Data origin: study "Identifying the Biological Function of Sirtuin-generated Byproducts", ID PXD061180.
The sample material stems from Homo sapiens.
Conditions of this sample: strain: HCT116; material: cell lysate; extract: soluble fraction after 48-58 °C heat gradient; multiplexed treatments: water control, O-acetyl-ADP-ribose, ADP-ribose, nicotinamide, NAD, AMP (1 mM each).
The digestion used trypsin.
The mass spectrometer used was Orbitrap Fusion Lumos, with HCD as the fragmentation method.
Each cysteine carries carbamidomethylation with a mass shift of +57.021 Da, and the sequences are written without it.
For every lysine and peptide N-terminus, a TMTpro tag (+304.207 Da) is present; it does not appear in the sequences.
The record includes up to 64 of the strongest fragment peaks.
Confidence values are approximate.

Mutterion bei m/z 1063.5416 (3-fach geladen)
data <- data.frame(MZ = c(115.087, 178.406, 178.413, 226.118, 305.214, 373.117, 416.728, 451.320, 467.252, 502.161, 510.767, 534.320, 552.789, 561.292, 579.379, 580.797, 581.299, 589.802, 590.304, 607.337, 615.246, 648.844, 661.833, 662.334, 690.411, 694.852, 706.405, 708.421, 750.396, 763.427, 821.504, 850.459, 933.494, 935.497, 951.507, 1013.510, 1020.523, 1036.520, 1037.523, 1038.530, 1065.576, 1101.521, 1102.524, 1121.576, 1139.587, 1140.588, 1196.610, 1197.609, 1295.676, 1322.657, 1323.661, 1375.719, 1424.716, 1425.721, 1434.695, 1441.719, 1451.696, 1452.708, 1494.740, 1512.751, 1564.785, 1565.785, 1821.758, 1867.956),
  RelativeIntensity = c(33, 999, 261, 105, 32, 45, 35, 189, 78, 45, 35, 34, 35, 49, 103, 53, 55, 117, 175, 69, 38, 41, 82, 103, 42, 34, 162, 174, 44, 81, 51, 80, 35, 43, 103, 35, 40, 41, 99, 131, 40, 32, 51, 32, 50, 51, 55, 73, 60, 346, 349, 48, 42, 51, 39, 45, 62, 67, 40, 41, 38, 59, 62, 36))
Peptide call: NTSVGSTSTGVESILEPCDEIEQK (99%)
Modifications: only the fixed ones; Precursor error: -0.7 ppm; Matched intensity: 52%; Protein match: EEIG family member 2 (EEIG2, Q5T8I3); Position in protein: 237-260; Precursor neutral mass: 3187.603 Da; Order taken from the database: N1-S3, S13-I14, P17-C18, D19-E20
Fragment annotation: y1 451.32 | y2 579.38 | y3 708.42 | y4 821.50 | y6 1065.58 | y8 1322.66 | y8^2+ 661.83 | y9 1451.70 | y10 1564.79 | b3 607.34 | b4 706.41 | b5 763.43 | b6 850.46 | b7 951.51 | b8 1038.53 | b9 1139.59 | b10 1196.61 | b11 1295.68 | b12 1424.72 | y3-18 690.41 | b7-18 933.49 | b8-18 1020.52 | b9-18 1121.58 | int(PCD) 373.12 | int(EPCD) 502.16 | int(PCDEI) 615.25 | intact tag 305.21 | y8^2+ 13C 662.33 | b9 13C 1140.59 | b10 13C 1197.61 | y8 13C 1323.66 | b12 13C 1425.72 | y9 13C 1452.71 | y10 13C 1565.79